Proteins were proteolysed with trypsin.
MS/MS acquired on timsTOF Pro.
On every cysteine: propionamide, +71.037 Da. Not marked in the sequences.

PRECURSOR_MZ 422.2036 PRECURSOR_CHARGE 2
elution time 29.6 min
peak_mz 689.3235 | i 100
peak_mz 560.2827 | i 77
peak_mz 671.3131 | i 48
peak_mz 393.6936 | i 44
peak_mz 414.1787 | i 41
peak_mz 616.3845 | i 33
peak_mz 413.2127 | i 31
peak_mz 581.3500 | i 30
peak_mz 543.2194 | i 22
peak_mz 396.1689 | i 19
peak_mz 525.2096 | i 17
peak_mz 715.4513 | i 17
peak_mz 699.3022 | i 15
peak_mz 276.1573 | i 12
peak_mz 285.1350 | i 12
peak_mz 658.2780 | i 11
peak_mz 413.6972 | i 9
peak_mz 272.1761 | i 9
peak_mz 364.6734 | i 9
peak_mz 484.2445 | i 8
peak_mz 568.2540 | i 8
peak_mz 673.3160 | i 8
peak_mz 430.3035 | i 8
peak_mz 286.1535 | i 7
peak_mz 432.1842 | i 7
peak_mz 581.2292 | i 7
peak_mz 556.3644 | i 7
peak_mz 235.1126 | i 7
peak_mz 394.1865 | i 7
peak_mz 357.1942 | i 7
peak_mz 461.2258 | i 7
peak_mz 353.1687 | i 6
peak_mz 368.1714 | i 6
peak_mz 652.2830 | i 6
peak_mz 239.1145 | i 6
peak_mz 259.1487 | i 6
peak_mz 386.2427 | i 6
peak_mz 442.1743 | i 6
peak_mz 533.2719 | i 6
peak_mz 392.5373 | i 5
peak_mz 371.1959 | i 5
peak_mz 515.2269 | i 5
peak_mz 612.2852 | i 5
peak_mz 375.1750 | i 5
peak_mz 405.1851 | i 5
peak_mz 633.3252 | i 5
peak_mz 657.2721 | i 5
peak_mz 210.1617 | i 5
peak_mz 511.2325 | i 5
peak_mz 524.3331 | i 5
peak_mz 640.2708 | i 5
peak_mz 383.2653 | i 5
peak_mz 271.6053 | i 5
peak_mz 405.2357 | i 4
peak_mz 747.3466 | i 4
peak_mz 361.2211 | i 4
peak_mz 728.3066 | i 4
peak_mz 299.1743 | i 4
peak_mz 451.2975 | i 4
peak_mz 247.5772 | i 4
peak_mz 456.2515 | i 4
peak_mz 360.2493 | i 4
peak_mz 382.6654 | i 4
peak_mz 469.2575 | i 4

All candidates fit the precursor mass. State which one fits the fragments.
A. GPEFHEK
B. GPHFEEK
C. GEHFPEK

A, namely GPEFHEK.

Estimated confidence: 0.98
Marked peaks: 276.1573 y2; 285.1350 int. FH; 393.6936 y6²⁺; 396.1689 int. EFH-H2O; 413.2127 y3; 413.6972 p-NH3²⁺; 414.1787 int. EFH; 511.2325 int. PEFH; 543.2194 int. EFHE; 560.2827 y4; 568.2540 b5; 640.2708 int. PEFHE; 671.3131 y5-H2O; 689.3235 y5